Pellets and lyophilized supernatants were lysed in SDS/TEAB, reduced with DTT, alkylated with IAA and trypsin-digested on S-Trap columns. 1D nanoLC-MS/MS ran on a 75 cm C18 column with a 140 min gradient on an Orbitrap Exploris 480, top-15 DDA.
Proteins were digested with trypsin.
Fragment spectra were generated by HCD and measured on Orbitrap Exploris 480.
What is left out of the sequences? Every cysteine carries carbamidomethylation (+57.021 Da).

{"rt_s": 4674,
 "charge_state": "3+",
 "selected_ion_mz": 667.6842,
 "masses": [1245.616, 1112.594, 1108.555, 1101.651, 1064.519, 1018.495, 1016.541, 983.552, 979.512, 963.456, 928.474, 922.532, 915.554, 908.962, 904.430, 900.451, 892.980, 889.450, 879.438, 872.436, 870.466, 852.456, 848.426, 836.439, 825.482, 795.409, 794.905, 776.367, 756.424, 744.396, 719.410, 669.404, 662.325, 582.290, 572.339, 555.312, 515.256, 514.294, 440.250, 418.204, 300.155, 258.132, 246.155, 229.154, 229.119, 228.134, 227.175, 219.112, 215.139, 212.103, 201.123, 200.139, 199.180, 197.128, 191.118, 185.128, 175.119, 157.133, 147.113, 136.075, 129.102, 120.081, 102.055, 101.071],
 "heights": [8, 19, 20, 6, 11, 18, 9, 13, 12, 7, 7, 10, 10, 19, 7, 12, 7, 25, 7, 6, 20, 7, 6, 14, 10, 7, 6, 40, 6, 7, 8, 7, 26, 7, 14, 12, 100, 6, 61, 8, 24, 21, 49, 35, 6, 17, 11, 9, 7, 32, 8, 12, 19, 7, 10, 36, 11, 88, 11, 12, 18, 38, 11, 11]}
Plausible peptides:
* AIDLTNKNIELNFPGDAR, 0.99
PTMs: none
Precursor mass error: -1.0 ppm
Explained intensity: 60%
Cleavages seen: 13 of 17
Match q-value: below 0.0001
Order taken from the database: A1-I2, T5-K7, G15-D16
Interpreted peaks: 102.055: immonium E | 120.081: immonium F | 157.133: a2 | 175.119: y1 | 185.128: b2 | 197.128: int. LT-H2O | 200.139: int. NI-CO | 201.123: int. ID-CO | 215.139: int. LT | 228.134: int. NI | 229.119: int. ID | 246.155: y2 | 258.132: y5²⁺ | 300.155: b3 | 418.204: y4 | 515.256: y5 | 662.325: y6 | 756.424: b7 | 776.367: y7 | 794.905: y14²⁺ | 795.409: y14²⁺ isotope | 852.456: b8-H2O | 870.466: b8 | 889.450: y8 | 900.451: y16-NH3²⁺ | 908.962: y16²⁺ | 983.552: b9 | 1018.495: y9 | 1112.594: b10 | 1245.616: y11
Apparently also in the isolation window: KIADAGIVGLGGACFPTQVK/3 at m/z 668.03, with 147.113: y1 | 572.339: y5 | 719.410: y6 | 825.482: b9 | 879.438: y7 | 1064.519: y10